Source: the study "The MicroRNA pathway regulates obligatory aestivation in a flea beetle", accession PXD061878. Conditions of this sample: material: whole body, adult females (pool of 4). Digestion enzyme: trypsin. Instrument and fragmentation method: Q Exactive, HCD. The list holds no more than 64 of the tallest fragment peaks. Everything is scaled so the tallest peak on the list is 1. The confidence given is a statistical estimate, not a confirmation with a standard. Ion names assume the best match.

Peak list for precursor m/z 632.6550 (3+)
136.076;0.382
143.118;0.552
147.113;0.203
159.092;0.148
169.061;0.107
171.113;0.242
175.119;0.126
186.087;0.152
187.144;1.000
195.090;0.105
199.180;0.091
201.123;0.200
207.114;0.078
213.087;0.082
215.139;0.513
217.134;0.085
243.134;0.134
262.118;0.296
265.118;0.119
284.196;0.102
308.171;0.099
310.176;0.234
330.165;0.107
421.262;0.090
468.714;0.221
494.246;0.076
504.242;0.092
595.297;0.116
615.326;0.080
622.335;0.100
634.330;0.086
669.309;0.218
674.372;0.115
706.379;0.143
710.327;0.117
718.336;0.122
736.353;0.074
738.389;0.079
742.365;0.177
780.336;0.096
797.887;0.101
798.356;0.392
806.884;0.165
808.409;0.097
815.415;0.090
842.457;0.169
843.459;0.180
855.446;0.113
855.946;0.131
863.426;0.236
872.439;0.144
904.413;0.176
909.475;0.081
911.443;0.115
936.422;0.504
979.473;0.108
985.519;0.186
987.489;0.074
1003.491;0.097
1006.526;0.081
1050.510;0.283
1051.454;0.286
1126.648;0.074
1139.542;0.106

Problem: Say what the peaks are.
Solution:
136.076 → imm Y
143.118 → a2
147.113 → y1
171.113 → b2
284.196 → b3
310.176 → y2
634.330 → y10^2
669.309 → y5
742.365 → y12^2
780.336 → y6-H2O
797.887 → y13-H2O^2
798.356 → y6
806.884 → y13^2
863.426 → y14^2
872.439 → b8
911.443 → y7
985.519 → b9
1139.542 → y9

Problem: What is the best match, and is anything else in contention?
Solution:
* GILESEKDLIETEEYK (confidence 99%)
Apparently also in the isolation window: TLDPEDWAYR/2 at m/z 633.29, with y1 175.119, b2 215.139, b3 330.165, y4 595.297, y5 710.327, y7 936.422, y8 1051.454